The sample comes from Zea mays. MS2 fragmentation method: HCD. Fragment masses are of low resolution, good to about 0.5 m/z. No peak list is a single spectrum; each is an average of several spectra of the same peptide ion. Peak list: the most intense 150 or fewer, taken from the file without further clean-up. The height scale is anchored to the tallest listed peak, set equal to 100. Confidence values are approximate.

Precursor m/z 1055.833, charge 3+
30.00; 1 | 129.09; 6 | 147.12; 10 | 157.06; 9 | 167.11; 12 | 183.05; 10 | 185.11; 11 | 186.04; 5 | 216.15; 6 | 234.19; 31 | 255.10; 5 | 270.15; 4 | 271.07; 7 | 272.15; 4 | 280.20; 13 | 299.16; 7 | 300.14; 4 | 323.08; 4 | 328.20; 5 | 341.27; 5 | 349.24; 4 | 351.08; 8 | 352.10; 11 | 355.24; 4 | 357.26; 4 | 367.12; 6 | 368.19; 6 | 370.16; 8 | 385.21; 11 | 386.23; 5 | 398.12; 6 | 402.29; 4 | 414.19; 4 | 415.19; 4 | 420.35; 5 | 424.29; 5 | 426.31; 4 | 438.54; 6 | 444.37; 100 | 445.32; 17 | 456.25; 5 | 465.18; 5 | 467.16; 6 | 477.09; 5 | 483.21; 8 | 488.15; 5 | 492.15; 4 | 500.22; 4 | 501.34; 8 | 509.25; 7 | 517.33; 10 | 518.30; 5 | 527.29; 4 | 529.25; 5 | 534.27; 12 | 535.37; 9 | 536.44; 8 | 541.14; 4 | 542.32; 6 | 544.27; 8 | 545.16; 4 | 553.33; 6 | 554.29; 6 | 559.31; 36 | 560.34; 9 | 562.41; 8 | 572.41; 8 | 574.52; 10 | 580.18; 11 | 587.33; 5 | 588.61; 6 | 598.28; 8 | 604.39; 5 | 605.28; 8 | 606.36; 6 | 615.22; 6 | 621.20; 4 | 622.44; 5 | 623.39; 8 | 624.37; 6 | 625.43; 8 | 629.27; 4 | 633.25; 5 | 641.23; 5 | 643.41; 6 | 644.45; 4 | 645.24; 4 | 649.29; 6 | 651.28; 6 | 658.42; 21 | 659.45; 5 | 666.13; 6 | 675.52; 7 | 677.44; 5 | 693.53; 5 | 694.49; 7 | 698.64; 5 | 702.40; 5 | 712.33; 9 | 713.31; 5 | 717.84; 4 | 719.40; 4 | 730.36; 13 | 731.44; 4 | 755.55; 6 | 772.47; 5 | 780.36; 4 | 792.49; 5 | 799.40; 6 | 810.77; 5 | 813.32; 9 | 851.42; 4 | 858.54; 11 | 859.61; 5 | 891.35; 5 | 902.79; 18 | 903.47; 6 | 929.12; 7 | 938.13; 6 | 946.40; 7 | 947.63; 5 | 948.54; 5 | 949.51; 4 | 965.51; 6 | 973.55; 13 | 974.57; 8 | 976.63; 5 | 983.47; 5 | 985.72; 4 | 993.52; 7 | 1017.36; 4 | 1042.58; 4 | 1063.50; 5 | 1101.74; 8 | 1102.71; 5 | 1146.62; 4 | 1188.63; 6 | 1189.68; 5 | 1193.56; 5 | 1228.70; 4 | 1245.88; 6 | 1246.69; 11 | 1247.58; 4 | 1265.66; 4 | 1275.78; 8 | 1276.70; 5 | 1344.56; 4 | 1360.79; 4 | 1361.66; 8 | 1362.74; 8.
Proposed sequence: AGGLSDAASPSS(ph)PLAPSLSGSSSQDSIVDPISK
Assignment confidence: more likely than not, 65%
Close rivals: AGGLSDAASPS(ph)SPLAPSLSGSSSQDSIVDPISK (less likely, 20%); AGGLSDAAS(ph)PSSPLAPSLSGSSSQDSIVDPISK (less likely, 10%)
Fragment matches (top candidate):
147.12  y1
216.15  y2-H2O
234.19  y2
280.20  y5^2+
299.16  b4
426.31  y4-H2O
444.37  y4
445.32  y4 iso1
483.21  b6-H2O
501.34  b6
544.27  a7
554.29  b7-H2O
559.31  y5
560.34  y5 iso1
643.41  b8
658.42  y6
659.45  y6 iso1
712.33  b9-H2O
713.31  b9-H2O iso1
730.36  b9 or b16^2+
858.54  y8
859.61  y8 iso1
902.79  y18^2+ or b20^2+
973.55  y9
974.57  y9 iso1
983.47  b12-H3PO4
1188.63  y11
1189.68  y11 iso1
1275.78  y12
1276.70  y12 iso1